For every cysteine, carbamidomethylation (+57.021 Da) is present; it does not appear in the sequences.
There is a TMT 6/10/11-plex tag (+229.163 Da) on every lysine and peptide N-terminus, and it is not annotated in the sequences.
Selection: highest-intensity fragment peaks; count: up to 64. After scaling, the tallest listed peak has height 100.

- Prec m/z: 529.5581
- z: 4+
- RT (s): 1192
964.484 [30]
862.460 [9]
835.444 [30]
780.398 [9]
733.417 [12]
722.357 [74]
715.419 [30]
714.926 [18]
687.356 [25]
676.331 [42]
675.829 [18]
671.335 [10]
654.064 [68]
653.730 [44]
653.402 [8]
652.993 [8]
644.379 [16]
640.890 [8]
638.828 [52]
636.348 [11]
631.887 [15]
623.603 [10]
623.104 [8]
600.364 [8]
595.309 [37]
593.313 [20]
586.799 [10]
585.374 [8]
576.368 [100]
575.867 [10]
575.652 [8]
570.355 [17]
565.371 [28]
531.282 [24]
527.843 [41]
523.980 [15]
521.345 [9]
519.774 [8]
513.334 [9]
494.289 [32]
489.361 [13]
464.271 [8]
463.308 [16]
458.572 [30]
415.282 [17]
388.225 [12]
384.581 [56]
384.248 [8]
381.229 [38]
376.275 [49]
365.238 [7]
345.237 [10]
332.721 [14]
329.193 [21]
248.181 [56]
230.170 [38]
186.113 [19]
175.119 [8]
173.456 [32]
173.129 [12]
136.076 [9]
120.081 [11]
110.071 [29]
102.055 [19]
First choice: SFEELEPPKHSK (confidence 99%)
Molecular formula: C88[13C]12H158N19[15N]3O27; Calculated mass: 2114.1980 Da; Precursor error: +2.5 ppm; Explained intensity: 38%; Backbone bonds with an ion: 9 of 11; Neutral mass: 2114.203 Da
Annotation: {"376.28": "y1", "463.31": "y2", "600.36": "y3", "527.84": "y5^2", "576.37": "y6^2", "384.58": "y6^3", "640.89": "y7^2", "464.27": "b2", "593.31": "b3", "722.36": "b4", "835.44": "b5", "964.48": "b6", "631.89": "y7-H2O^2", "102.06": "imm. E", "110.07": "imm. H", "120.08": "imm. F", "230.17": "whole tag"}

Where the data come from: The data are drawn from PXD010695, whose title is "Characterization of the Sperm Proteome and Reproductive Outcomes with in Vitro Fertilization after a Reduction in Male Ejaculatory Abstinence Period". Species sampled: Homo sapiens. Recorded for this sample: material: sperm from semen; clinical group: normal. Proteins were digested with trypsin. Instrument = Orbitrap Fusion; fragmentation = HCD.